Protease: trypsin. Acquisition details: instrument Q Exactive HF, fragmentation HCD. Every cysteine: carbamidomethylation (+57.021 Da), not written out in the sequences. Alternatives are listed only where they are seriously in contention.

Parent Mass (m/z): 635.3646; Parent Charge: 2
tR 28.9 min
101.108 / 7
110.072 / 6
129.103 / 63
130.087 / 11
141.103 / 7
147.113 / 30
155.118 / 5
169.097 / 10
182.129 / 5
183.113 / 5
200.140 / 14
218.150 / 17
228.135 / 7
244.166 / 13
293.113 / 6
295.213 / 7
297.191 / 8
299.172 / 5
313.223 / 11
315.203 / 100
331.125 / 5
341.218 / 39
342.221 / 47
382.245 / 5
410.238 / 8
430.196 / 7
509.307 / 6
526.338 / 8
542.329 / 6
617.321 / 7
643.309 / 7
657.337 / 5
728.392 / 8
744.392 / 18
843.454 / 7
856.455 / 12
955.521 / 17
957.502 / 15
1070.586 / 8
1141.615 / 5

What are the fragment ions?
101.108 = a1 | 129.103 = y1-H2O | 130.087 = y1-NH3 | 141.103 = PA-CO internal | 147.113 = y1 | 169.097 = PA internal | 182.129 = b2-H2O | 183.113 = b2-NH3 | 200.140 = b2 | 218.150 = y2 | 228.135 = IN internal | 295.213 = b3-H2O | 297.191 = y3-H2O | 299.172 = AIN internal | 313.223 = b3 | 315.203 = y3 | 331.125 = SDQ internal | 410.238 = b4-NH3 | 430.196 = VSDQ internal | 509.307 = b5-NH3 | 526.338 = b5 | 542.329 = y5 | 728.392 = b7 | 744.392 = y7 | 843.454 = y8 | 856.455 = b8 | 955.521 = b9 | 957.502 = y9 | 1070.586 = y10 | 1141.615 = y11

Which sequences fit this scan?
KAINVSDQVPAK
Conf.: 99%
Not ruled out: none found